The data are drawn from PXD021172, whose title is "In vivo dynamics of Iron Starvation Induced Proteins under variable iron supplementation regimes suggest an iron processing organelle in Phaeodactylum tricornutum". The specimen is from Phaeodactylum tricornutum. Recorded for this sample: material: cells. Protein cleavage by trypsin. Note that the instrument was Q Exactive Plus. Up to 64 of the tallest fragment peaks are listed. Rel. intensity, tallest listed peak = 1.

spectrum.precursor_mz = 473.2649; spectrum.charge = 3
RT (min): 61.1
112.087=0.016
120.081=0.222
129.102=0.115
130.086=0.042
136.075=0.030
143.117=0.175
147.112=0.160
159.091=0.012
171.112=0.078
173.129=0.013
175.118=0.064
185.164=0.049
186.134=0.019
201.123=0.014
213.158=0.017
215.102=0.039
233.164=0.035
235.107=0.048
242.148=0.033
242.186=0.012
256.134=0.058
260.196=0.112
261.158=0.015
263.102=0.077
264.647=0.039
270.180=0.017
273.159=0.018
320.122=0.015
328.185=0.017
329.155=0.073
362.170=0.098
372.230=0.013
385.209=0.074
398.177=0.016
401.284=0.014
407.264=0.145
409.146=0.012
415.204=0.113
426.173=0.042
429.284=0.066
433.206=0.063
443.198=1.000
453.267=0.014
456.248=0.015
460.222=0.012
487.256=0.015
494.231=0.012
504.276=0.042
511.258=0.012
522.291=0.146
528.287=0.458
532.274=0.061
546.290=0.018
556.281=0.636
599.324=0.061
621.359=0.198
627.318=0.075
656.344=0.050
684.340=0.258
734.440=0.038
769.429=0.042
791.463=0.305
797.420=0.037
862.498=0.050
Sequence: (cam)-RDNIAGLVDFLK
Match probability: 65%
Could also be: RD(cam)NIAGLVDFLK (10%)
Interpreted peaks for the first candidate:
- R-NH3 immonium, 112.087
- F immonium, 120.081
- y1-H2O, 129.102
- y1-NH3, 130.086
- int. GL-CO, 143.117
- y1, 147.112
- int. GL, 171.112
- int. LV-CO, 185.164
- a1, 186.134
- int. LV, 213.158
- int. VD, 215.102
- int. FL-CO, 233.164
- int. DF-CO, 235.107
- int. IAG, 242.148
- y2-H2O, 242.186
- y2, 260.196
- int. FL, 261.158
- int. DF, 263.102
- int. GLV, 270.180
- int. LVD, 328.185
- b2, 329.155
- int. VDF, 362.170
- int. GLVD, 385.209
- y3, 407.264
- a3, 415.204
- b3-NH3, 426.173
- b3, 443.198
- y4-H2O, 504.276
- y4, 522.291
- a4, 528.287
- b4, 556.281
- a5, 599.324
- y5, 621.359
- b5, 627.318
- a6, 656.344
- b6, 684.340
- y6, 734.440
- a7, 769.429
- y7, 791.463
- b7, 797.420
- y8, 862.498